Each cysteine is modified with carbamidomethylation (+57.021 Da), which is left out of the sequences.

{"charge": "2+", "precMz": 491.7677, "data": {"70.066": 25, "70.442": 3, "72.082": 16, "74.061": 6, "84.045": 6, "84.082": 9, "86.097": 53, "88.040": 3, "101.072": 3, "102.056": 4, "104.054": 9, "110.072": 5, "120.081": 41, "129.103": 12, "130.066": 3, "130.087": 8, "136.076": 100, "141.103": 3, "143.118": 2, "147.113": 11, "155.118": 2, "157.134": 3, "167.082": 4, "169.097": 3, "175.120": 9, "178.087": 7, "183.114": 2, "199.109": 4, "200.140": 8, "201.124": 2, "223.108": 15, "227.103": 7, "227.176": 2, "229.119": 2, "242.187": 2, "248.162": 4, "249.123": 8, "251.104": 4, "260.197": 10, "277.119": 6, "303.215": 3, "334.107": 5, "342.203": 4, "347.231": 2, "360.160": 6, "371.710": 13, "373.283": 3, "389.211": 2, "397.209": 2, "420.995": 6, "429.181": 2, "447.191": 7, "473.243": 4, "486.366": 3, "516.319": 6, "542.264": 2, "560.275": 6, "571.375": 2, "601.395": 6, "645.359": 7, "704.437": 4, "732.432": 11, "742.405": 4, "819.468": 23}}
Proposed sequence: YSMDLLIK [almost certain]
Mods: none
Formula: C45H75N9O13S
Calculated mass: 981.5205 Da
Error: +0.3 ppm
Bonds covered: 7 of 7
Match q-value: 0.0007
Matched peaks: [(84.082, "imm(K-NH3)"), (86.097, "imm(L/I)"), (88.040, "imm(D)"), (104.054, "imm(M)"), (129.103, "y1-H2O"), (130.087, "y1-NH3"), (136.076, "imm(Y)"), (147.113, "y1"), (201.124, "int(DL-CO)"), (223.108, "a2"), (227.176, "int(LL)"), (229.119, "int(DL)"), (242.187, "y2-H2O"), (251.104, "b2"), (260.197, "y2"), (334.107, "int(SMD)"), (342.203, "int(DLL)"), (360.160, "int(MDL)"), (373.283, "y3"), (447.191, "int(SMDL)"), (473.243, "int(MDLL)"), (486.366, "y4"), (601.395, "y5"), (732.432, "y6"), (819.468, "y7")]

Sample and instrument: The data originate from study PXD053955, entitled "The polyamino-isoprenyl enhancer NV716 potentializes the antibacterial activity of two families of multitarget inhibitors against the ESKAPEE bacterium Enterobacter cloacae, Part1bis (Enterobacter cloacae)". The sample analysed here came from Enterobacter cloacae. Proteolysis was carried out with trypsin. The peptides were measured on Q Exactive Plus. Fragment m/z values are singly charged equivalents where a charge could be assigned, and as recorded otherwise.